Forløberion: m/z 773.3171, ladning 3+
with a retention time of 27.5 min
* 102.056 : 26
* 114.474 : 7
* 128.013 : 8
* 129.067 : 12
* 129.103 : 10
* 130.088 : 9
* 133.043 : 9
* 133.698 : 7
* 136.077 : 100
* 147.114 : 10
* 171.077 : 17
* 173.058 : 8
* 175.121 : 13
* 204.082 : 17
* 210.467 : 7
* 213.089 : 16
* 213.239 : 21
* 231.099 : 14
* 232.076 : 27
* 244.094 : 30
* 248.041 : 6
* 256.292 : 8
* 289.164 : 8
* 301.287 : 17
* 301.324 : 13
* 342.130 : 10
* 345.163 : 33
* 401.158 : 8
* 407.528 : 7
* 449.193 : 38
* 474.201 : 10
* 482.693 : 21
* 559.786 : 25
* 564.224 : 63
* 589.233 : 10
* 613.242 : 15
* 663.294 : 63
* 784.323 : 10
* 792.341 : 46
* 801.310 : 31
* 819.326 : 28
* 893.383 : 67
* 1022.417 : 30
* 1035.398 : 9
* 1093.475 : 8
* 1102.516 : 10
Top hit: C(+57.02)ALEDETYADGAETEVDC(+57.02)NR
How sure: 99%
Not ruled out: none close
Modified residues: carbamidomethylation on C1 and carbamidomethylation on C18
Chemical formula: C91H140N26O41S2
Theoretical neutral mass: 2316.9111 Da
Precursor mass error: +7.9 ppm
Intensity explained: 74%
Protein: Follistatin-related protein 1 (FSTL1, Q12841)
Residues: 233-252
Order taken from the database: C1-A2, E6-T7, Y8-G11
Peak annotations: {"y1 +R": 175.121, "y2 +N": 289.164, "y3 +C(+57.02)": 449.193, "y4 +D": 564.224, "y5 +V": 663.294, "y6 +E": 792.341, "y7 +T": 893.383, "y8 +E": 1022.417, "y9 +A": 1093.475, "b2 +C(+57.02)A": 232.076, "b3 +L": 345.163, "b4 +E": 474.201, "b5 +D": 589.233, "b7 +ET": 819.326, "b7-H2O": 801.310, "a1": 133.043, "a2": 204.082, "GA internal": 129.067, "DG internal": 173.058, "ET-H2O internal": 213.089, "ET internal": 231.099, "ADG internal": 244.094, "imm. E": 102.056, "imm. Y": 136.077}

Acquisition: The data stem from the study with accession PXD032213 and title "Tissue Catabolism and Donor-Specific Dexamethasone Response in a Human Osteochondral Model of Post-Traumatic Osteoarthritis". Sample organism: Homo sapiens. Conditions of this sample: material: explant culture medium; clinical group: normal (Collins grade 0-1); treatment: mechanical injury + TNF-alpha/IL-6/sIL-6R; dose: 60% strain impact; 25 ng/mL TNF-alpha + 50 ng/mL IL-6 + 250 ng/mL sIL-6R; time: pooled medium days 3-21; medium: low-glucose phenol red-free DMEM. For digestion, trypsin was used. The fragmentation method was HCD, and the measurements were made on Q Exactive HF-X.